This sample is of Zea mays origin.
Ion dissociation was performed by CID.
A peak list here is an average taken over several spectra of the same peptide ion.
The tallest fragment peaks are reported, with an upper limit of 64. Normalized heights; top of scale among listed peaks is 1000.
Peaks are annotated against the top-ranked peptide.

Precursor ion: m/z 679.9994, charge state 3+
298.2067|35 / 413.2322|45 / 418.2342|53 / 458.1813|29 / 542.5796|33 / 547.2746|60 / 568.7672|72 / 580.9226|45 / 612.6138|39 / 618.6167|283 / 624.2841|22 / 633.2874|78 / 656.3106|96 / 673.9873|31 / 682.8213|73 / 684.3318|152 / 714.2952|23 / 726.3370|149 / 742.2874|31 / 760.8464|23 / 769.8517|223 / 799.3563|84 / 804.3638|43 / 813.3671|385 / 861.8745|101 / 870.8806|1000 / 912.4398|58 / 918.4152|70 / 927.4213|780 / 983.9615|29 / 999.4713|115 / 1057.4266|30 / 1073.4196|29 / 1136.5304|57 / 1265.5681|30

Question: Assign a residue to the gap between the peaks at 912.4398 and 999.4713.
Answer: The observed gap, 87.0315, agrees with the residue mass of serine (S), 87.0320.

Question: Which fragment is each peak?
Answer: 418.2342 is y4, 547.2746 is y5 +E, 684.3318 is y6 +H, 799.3563 is y7 +D, 912.4398 is y8 +L, 999.4713 is y9 +S, 1136.5304 is y10 +H, 568.7672 is y10^2, 1265.5681 is y11 +E, 633.2874 is y11^2, 682.8213 is y12^2 +V, 726.3370 is y13^2 +S, 769.8517 is y14^2 +S, 813.3671 is y15^2 +S, 870.8806 is y16^2 +D, 580.9226 is y16^3, 927.4213 is y17^2 +I, 618.6167 is y17^3, 983.9615 is y18^2 +L, 298.2067 is b3 +ALI, 413.2322 is b4 +D, 624.2841 is y11-H2O^2, 760.8464 is y14-H2O^2, 804.3638 is y15-H2O^2, 861.8745 is y16-H2O^2, 918.4152 is y17-H2O^2, 656.3106 is b7-H2O, 673.9873 is precursor-H2O^3

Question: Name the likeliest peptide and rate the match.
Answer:
- ALIDSSSVEHSLDHESGVR (99%)